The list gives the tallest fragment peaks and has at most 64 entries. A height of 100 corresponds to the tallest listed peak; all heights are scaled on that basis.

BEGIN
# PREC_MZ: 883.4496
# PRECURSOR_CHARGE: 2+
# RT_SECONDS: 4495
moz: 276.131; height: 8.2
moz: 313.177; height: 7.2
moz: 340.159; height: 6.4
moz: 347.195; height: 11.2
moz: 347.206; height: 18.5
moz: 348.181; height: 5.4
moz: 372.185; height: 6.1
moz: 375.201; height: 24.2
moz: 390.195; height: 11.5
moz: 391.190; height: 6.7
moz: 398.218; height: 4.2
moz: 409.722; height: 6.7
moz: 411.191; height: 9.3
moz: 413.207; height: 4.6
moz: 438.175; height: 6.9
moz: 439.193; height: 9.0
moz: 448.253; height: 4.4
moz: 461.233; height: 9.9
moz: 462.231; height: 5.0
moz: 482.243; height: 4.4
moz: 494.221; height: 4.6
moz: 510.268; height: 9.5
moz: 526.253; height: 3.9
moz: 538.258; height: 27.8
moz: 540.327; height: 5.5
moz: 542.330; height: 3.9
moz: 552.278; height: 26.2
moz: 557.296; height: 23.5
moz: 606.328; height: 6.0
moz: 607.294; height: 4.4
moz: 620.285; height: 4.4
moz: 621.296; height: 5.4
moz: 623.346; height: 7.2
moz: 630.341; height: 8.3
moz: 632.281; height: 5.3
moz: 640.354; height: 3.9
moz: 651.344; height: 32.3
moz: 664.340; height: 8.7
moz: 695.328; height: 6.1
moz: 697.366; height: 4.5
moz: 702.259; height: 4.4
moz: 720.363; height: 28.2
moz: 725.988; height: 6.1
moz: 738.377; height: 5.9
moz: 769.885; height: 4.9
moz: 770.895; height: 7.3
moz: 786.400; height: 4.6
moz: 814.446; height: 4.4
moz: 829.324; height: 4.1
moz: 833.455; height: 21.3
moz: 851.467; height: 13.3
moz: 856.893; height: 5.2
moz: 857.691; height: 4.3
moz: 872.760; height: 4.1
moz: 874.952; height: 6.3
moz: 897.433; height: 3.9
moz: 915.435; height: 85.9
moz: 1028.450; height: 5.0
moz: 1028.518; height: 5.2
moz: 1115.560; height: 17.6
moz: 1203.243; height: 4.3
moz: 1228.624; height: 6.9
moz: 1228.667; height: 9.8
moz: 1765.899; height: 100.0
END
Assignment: VAGFYISLPDELAGGEK (confidence 0.99)
Elemental formula: C81H124N18O26
Theoretical neutral mass: 1764.8934 Da
Backbone bonds with an ion: 8 of 16
Observed mass: 1764.885 Da
Identified fragments:
1765.899	precursor
915.435	y9
651.344	b6
720.363	b7-H2O
538.258	b5
375.201	b4
557.296	y6-NH3
833.455	b8-H2O
347.206	a4
1115.560	y11
851.467	b8
390.195	y4
461.233	y5
510.268	a5
439.193	internal AGFY
276.131	internal AGF
623.346	a6
1228.624	y12
372.185	y4-H2O
738.377	b7
1028.518	y10
769.885	y14++
897.433	y9-H2O

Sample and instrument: Digestion enzyme: trypsin.